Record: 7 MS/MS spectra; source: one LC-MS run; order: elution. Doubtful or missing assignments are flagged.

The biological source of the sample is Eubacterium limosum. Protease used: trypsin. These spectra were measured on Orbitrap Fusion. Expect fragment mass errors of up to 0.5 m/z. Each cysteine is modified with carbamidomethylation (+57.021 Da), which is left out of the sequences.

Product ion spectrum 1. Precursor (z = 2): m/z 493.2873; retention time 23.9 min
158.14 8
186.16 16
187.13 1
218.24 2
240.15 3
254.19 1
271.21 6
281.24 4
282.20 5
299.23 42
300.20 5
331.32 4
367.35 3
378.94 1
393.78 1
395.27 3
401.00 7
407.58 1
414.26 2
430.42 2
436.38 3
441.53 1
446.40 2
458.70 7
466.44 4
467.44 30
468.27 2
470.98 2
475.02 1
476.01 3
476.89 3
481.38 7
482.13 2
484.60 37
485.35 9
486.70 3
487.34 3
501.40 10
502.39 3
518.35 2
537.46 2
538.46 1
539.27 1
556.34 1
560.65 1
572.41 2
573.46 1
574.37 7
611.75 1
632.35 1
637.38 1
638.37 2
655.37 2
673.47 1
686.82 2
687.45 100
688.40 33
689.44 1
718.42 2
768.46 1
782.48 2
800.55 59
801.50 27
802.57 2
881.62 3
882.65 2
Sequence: NAILEGIQK [possible, 60%]
Labelled peaks: y5 (574.37); y6 (687.45); y7 (800.55); y8 2+ (436.38); b2 (186.16); b3 (299.23); b3-H2O (281.24); b3-NH3 (282.20); b4-NH3 (395.27); a2 (158.14); a3 (271.21); precursor-H2O 2+ (484.60); y6 isotope (688.40); y7 isotope (801.50)

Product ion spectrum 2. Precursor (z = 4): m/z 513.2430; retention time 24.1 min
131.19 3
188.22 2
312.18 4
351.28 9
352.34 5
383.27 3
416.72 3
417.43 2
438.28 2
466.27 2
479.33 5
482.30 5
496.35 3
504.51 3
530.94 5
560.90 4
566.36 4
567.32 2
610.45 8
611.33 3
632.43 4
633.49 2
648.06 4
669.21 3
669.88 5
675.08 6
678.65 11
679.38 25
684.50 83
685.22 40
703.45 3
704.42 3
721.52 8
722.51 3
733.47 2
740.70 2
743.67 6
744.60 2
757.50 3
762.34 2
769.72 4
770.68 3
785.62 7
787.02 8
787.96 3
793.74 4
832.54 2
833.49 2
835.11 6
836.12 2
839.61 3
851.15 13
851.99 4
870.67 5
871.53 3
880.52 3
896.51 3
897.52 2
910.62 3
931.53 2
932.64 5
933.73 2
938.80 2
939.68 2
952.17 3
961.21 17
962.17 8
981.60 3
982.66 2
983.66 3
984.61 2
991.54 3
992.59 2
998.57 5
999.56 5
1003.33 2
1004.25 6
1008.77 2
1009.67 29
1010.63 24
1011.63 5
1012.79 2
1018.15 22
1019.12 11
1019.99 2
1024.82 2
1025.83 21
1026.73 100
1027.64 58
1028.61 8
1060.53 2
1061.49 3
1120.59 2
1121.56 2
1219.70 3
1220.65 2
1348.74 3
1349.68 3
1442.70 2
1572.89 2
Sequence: unknown

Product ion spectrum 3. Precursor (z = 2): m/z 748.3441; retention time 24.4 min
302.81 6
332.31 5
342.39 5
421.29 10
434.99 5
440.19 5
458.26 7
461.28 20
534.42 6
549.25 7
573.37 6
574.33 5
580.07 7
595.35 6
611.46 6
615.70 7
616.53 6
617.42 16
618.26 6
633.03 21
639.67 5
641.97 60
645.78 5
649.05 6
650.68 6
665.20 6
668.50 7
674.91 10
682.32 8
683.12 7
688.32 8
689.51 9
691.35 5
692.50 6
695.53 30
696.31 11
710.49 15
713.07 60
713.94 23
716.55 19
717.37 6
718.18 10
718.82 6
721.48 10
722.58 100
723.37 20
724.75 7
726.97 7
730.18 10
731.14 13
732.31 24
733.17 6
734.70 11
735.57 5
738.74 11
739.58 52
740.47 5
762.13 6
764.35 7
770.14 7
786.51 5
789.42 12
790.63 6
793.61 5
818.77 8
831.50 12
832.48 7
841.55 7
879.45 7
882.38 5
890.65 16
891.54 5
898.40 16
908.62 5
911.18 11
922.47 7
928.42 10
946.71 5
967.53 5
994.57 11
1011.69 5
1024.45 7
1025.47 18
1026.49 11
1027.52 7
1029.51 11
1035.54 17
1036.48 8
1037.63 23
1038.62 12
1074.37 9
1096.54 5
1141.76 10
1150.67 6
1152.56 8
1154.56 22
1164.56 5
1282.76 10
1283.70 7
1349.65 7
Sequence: MEALCINDAM[Oxidation]RR [possible, 55%] or M[Oxidation]EALCINDAMRR [unlikely, 5%]
Positional isomers that this scan does not fully resolve.
Labelled peaks, assuming the first: y4 (549.25); y9 (1164.56); b3 (332.31); b6 (718.18); y3-NH3 (461.28); precursor-H2O 2+ (739.58)

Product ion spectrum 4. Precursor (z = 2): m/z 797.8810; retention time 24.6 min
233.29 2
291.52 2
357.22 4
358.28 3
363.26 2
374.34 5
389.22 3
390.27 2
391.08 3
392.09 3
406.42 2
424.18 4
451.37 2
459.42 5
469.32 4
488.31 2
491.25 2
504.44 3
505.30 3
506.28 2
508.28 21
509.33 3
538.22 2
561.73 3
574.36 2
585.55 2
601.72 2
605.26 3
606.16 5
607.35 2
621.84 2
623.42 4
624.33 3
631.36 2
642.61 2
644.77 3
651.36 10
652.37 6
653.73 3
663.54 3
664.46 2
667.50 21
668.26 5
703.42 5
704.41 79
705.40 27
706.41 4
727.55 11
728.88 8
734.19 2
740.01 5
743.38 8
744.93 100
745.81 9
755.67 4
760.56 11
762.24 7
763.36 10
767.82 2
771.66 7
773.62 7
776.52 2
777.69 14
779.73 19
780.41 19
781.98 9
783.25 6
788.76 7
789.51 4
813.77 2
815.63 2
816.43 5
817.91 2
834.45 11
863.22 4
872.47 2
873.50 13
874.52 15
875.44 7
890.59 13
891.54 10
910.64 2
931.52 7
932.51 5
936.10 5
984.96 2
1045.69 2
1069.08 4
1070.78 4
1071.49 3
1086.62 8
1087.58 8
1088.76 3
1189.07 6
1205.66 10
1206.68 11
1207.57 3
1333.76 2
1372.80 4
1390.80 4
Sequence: none found

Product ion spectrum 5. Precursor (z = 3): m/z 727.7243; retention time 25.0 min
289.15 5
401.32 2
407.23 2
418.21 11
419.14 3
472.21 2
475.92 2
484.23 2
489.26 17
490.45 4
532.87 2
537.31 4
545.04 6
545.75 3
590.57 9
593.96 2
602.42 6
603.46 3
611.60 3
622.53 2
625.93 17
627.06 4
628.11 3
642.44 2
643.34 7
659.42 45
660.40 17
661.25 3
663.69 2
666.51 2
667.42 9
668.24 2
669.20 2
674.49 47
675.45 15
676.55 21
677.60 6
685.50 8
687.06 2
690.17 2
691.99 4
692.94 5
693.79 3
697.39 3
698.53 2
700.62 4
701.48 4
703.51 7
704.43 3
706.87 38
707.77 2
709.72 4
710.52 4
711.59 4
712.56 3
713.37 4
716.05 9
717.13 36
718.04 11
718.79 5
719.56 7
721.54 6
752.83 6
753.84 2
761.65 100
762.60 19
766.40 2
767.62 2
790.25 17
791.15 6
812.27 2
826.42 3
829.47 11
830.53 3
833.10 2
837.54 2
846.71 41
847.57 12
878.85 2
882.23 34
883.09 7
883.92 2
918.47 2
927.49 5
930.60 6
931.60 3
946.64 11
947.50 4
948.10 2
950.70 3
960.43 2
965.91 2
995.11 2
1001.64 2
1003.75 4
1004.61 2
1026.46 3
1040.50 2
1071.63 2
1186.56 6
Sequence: unknown

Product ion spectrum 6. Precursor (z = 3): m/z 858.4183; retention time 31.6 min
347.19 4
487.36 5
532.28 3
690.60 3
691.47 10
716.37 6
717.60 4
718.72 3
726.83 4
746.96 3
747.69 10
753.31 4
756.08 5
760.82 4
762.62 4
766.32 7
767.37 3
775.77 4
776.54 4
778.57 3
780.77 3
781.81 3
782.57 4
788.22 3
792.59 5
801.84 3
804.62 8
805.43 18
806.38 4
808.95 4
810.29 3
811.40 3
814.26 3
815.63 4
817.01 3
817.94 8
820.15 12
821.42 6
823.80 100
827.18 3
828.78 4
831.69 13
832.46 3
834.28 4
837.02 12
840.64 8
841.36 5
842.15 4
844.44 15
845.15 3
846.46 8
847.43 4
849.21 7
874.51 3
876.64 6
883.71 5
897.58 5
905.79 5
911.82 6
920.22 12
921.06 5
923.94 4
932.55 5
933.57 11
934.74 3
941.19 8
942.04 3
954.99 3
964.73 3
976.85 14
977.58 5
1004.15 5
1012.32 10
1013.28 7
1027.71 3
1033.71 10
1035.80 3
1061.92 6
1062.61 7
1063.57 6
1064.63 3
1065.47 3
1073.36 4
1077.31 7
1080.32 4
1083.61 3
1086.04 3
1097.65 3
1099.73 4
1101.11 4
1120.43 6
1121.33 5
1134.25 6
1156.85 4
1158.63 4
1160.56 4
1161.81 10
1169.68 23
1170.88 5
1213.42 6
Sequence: unassigned

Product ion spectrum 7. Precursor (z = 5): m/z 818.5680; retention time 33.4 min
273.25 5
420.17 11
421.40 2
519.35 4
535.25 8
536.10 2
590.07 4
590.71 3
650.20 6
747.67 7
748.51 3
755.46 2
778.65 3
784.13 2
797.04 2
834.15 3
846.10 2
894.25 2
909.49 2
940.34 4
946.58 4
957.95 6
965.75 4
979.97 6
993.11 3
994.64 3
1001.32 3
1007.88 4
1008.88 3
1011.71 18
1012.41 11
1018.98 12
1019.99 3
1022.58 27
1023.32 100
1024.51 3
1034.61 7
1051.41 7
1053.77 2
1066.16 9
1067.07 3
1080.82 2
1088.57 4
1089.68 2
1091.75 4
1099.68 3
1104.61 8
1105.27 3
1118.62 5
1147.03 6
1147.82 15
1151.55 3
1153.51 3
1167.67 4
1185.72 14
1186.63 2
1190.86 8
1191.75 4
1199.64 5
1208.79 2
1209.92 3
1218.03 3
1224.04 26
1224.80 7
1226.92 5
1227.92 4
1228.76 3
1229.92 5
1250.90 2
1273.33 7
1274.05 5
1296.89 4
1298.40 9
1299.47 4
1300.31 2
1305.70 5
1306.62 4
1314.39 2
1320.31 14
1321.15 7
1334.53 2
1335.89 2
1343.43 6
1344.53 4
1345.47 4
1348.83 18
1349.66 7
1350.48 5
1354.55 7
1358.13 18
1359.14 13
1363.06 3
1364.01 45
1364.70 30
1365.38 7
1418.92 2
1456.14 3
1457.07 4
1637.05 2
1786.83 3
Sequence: no peptide assigned